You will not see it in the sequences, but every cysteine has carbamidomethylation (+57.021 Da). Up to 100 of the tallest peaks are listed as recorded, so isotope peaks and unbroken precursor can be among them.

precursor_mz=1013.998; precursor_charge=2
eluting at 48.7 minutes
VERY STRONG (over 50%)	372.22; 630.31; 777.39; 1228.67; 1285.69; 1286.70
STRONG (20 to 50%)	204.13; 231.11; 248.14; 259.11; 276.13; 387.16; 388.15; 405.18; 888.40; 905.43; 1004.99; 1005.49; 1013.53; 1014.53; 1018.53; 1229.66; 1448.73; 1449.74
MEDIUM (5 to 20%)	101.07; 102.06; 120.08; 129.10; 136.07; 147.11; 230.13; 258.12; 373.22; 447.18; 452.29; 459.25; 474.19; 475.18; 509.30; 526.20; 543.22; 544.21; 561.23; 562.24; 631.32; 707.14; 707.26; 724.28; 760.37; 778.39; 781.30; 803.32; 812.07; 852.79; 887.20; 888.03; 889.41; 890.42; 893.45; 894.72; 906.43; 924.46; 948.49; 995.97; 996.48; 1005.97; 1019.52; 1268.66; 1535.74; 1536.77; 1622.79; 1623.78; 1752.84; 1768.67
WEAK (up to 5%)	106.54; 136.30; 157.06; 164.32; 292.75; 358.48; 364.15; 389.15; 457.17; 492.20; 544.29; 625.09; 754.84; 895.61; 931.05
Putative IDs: {"QFESSYGPLLQFGNSPAGK": "99%"}
Mods: none
Monoisotopic mass: 2025.9796 Da
Explained intensity: 69%
Protein match: Protein CotJB (cotJB, Q45537)
Residues: 56-74
Neutral mass: 2025.981 Da
Interpreted peaks:
147.11: y1
204.13: y2
372.22: y4
459.25: y5
630.31: y7
777.39: y8
905.43: y9
1018.53: y10
1228.67: y12
1285.69: y13
1448.73: y14
1622.79: y16
276.13: b2
405.18: b3
492.20: b4
1752.84: b16
129.10: y1-H2O
760.37: y8-NH3
888.40: y9-NH3
1268.66: y13-NH3
258.12: b2-H2O
259.11: b2-NH3
387.16: b3-H2O
388.15: b3-NH3
474.19: b4-H2O
475.18: b4-NH3
561.23: b5-H2O
724.28: b6-H2O
781.30: b7-H2O
101.07: a1
248.14: a2
1004.99: precursor-H2O++
452.29: int. PLLQ
102.06: E immonium
120.08: F immonium
136.07: Y immonium
373.22: y4 isotope
389.15: b3-NH3 isotope
631.32: y7 isotope
778.39: y8 isotope
889.41: y9-NH3 isotope
906.43: y9 isotope
1005.49: precursor-H2O++ isotope
1449.74: y14 isotope
1623.78: y16 isotope

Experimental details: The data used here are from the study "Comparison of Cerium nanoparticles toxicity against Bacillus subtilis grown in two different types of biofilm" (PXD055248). This one is from Bacillus subtilis. Sample conditions: strain: NCIB3610. Protease used: trypsin. Data acquired on Q Exactive.